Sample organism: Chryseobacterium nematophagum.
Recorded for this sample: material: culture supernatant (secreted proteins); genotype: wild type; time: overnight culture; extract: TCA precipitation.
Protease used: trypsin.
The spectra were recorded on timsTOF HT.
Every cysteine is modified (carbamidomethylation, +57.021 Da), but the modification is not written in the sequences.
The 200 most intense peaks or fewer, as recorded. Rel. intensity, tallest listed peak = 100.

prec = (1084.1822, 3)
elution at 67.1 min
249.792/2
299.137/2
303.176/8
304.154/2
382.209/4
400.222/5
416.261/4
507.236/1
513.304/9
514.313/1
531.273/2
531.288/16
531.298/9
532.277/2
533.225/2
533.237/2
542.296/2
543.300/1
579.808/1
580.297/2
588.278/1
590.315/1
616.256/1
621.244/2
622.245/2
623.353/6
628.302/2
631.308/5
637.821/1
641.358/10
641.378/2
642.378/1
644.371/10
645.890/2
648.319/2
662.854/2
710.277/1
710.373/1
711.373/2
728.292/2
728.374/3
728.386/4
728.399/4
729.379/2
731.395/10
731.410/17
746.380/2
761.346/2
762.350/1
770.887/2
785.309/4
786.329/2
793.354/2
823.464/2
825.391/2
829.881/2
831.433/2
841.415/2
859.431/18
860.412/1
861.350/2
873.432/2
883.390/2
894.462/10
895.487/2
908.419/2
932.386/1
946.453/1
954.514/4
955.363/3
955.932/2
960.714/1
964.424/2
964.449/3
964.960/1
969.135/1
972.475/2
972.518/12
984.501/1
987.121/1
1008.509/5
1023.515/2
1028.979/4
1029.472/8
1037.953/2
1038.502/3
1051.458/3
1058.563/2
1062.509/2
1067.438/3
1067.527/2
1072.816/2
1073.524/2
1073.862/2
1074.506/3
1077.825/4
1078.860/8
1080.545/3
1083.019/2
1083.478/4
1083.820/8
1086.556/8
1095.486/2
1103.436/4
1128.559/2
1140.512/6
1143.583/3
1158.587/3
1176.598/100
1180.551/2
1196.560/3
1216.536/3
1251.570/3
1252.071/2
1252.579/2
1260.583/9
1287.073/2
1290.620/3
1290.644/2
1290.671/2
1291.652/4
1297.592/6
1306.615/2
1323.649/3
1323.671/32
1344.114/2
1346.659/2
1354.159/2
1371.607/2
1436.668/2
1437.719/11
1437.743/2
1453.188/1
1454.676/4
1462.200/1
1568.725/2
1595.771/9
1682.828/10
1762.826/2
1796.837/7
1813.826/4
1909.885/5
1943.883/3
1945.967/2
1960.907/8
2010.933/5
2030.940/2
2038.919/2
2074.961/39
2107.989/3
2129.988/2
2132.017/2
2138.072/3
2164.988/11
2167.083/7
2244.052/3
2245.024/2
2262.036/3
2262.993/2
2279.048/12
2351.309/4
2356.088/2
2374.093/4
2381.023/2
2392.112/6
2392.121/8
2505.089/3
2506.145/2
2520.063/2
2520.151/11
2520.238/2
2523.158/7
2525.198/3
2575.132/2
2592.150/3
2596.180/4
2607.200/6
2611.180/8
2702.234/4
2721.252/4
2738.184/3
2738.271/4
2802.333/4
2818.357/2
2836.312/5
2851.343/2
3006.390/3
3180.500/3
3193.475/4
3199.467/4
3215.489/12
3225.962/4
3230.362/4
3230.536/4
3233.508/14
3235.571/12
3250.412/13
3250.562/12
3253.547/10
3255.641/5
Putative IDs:
1) VQTALQSMLNGFYDSGTNFPANYSIDIQR	near certain
Modified residues: none; Theoretical neutral mass: 3249.5401 Da; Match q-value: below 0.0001; From protein: Thiol-activated cytolysin (D1632_04110, A0A3M7LGC3); Location: 147-175; Order not shown by the fragments: V1-A4, Y13-D14, G16-T17, P20-A21, Q28-R29
Fragment assignments: {"303.176": "y2", "416.261": "y3", "531.288": "y4", "644.371": "y5", "731.410": "y6", "894.462": "y7", "1008.509": "y8", "1176.598": "y10", "1323.671": "y11", "1437.719": "y12", "1595.771": "y14", "1682.828": "y15", "1960.907": "y17", "2107.989": "y18", "2164.988": "y19", "2279.048": "y20", "2392.121": "y21", "1196.560": "y21²⁺", "2523.158": "y22", "2738.271": "y24", "2851.343": "y25", "400.222": "b4", "513.304": "b5", "641.358": "b6", "728.399": "b7", "859.431": "b8", "972.518": "b9", "1086.556": "b10", "1143.583": "b11", "1290.671": "b12", "1568.725": "b14", "1813.826": "b17", "2074.961": "b19", "2520.151": "b23", "2607.200": "b24", "1062.509": "y9-NH3", "531.273": "y9-H2O²⁺", "1158.587": "y10-H2O", "579.808": "y10-H2O²⁺", "580.297": "y10-NH3²⁺", "1943.883": "y17-NH3", "1074.506": "y19-NH3²⁺", "2262.036": "y20-NH3", "2374.093": "y21-H2O", "2506.145": "y22-NH3", "2592.150": "y23-H2O", "2721.252": "y24-NH3", "1453.188": "y26-NH3²⁺", "3006.390": "y27-NH3", "382.209": "b4-H2O", "623.353": "b6-H2O", "710.373": "b7-H2O", "711.373": "b7-NH3", "841.415": "b8-H2O", "954.514": "b9-H2O", "1436.668": "b13-NH3", "1796.837": "b17-NH3", "1909.885": "b18-H2O", "2702.234": "b25-H2O", "1058.563": "a10", "3250.562": "p", "533.237": "internal-PANYS"}